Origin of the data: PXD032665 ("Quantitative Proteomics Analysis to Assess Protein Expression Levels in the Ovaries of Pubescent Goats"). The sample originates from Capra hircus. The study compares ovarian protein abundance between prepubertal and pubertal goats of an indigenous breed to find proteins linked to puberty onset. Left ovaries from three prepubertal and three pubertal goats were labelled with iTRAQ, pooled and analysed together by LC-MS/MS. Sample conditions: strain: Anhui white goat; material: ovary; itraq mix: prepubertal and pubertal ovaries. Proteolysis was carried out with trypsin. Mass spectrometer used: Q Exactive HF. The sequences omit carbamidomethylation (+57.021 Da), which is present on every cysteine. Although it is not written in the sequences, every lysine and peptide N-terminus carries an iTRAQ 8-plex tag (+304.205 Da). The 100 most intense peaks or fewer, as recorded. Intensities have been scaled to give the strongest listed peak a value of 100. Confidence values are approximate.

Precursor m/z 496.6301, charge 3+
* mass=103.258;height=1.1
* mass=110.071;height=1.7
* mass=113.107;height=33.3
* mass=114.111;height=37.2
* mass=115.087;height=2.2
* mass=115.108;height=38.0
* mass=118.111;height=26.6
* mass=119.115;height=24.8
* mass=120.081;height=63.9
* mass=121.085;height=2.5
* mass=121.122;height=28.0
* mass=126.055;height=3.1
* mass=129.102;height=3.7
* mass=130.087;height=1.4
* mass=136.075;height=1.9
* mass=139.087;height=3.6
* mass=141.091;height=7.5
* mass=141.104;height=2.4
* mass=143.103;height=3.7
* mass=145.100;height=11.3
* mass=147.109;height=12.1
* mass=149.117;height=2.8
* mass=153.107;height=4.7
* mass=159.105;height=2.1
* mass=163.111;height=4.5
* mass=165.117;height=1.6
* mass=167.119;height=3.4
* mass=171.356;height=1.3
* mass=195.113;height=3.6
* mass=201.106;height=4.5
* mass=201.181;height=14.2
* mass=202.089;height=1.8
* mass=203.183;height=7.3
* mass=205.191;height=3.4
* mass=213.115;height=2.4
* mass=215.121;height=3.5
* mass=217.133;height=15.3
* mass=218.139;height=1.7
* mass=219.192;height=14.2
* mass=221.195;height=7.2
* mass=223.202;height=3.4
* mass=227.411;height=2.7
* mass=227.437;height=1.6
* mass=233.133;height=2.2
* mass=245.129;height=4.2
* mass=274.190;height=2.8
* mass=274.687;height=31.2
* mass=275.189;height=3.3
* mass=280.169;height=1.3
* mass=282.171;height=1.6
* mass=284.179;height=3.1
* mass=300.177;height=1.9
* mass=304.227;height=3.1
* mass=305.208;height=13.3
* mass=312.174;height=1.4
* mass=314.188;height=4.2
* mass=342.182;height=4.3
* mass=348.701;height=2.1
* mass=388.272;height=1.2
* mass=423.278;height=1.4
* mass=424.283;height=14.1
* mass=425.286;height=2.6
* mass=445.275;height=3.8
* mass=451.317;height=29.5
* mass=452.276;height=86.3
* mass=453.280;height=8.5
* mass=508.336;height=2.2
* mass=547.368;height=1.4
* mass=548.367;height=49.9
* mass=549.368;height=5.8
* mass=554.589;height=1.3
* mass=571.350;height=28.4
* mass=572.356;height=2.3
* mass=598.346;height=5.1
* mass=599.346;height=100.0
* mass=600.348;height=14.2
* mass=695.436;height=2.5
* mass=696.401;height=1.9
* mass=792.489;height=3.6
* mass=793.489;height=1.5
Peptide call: FFPPFPK (99%)
Mods: only the fixed ones
Calculated monoisotopic mass: 1486.8798 Da
Mass error: -7.6 ppm
Explained intensity: 72%
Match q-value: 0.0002
Observed mass: 1486.868 Da
Fragment matches: 113.107 = tag reporter, 114.111 = tag reporter, 115.108 = tag reporter, 118.111 = tag reporter, 119.115 = tag reporter, 121.122 = tag reporter, 167.119 = internal PP-CO, 195.113 = internal PP, 217.133 = internal FP-CO, 218.139 = internal FP-CO+i, 245.129 = internal FP, 274.687 = y2²⁺, 275.189 = y2²⁺+i, 305.208 = intact tag, 342.182 = internal FPP, 424.283 = a1, 425.286 = a1+i, 445.275 = y5²⁺, 451.317 = y1, 452.276 = b1, 453.280 = b1+i, 548.367 = y2, 549.368 = y2+i, 571.350 = a2, 572.356 = a2+i, 599.346 = b2, 600.348 = b2+i, 695.436 = y3, 696.401 = b3, 792.489 = y4, 793.489 = y4+i